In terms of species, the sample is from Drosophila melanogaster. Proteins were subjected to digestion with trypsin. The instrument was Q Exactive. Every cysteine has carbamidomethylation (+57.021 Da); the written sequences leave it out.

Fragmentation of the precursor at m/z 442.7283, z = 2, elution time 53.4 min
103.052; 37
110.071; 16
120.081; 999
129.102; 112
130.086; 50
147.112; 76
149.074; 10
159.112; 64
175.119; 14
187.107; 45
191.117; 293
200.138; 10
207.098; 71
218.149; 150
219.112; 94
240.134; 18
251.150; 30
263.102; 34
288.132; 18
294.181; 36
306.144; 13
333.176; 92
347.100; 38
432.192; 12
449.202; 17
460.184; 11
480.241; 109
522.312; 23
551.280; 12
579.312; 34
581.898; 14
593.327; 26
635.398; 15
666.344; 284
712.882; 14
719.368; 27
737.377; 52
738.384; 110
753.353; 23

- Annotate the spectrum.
  m/z 120.081: F immonium
m/z 129.102: y1-H2O
m/z 130.086: y1-NH3
m/z 147.112: y1
m/z 159.112: int SV-CO
m/z 187.107: int SV
m/z 191.117: a2
m/z 200.138: y2-H2O
m/z 218.149: y2
m/z 219.112: b2
m/z 263.102: int FD
m/z 288.132: b3-H2O
m/z 306.144: b3
m/z 333.176: y3
m/z 449.202: int SVFD
m/z 480.241: y4
m/z 579.312: y5
m/z 666.344: y6
m/z 719.368: y7-H2O
m/z 737.377: y7

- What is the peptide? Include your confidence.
  FASVFDAK
Estimated confidence: 99%

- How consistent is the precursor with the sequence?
  We calculate m/z 442.7293, so the error is -2.2 ppm.